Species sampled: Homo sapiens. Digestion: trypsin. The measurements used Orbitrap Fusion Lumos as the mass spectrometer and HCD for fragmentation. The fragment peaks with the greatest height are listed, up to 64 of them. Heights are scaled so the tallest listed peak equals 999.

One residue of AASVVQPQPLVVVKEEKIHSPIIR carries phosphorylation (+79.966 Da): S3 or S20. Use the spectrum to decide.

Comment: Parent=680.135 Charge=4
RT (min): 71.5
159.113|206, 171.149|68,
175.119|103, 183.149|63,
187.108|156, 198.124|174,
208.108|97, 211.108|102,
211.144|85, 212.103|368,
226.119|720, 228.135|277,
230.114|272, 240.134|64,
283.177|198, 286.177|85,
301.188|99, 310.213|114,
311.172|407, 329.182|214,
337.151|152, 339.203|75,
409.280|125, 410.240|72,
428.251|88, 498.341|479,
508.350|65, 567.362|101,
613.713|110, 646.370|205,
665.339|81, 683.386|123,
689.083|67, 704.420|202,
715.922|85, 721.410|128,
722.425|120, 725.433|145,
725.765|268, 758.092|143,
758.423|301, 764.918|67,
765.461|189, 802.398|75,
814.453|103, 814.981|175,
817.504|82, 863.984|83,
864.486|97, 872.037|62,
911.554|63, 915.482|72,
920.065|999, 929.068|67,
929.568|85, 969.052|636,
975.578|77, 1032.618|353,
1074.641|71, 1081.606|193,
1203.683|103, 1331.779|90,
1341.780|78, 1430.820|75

The modification is on S20: AASVVQPQPLVVVKEEKIHS[Phospho]PIIR. b3 at 230.114, b4 at 329.182 and y16 2+ at 969.052 can be explained by S20 but not by S3.

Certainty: confident
Peak labels:
y16-H3PO4 2+ 920.065
internal QP 226.119
y16 2+ 969.052
y4 498.341
b4-H2O 311.172
b3-H2O 212.103
y18-H3PO4 2+ 1032.618
internal VQ 228.135
b3 230.114
b4 329.182
internal SV-CO 159.113
y16 3+ 646.370
y6-H3PO4 704.420
y18 2+ 1081.606
y13-H3PO4 2+ 765.461
internal QP-CO 198.124
internal SV 187.108
y18 3+ 721.410
internal PLVV 409.280
internal PLV 310.213
y1 175.119
y13 2+ 814.453
y10-H3PO4 1203.683
y5-H3PO4 567.362
a4 301.188
y14 2+ 13C 864.486
y11-H3PO4 1331.779
b5 428.251
internal PL 211.144
internal SVV 286.177
y12-H3PO4 2+ 715.922
y14 2+ 863.984
y7-H3PO4 817.504
y5 665.339
internal QPL 339.203
y6 802.398
y7 915.482
b5-H2O 410.240
y9-H3PO4 1074.641
y12 2+ 764.918
internal PLVVV 508.350
internal PL-CO 183.149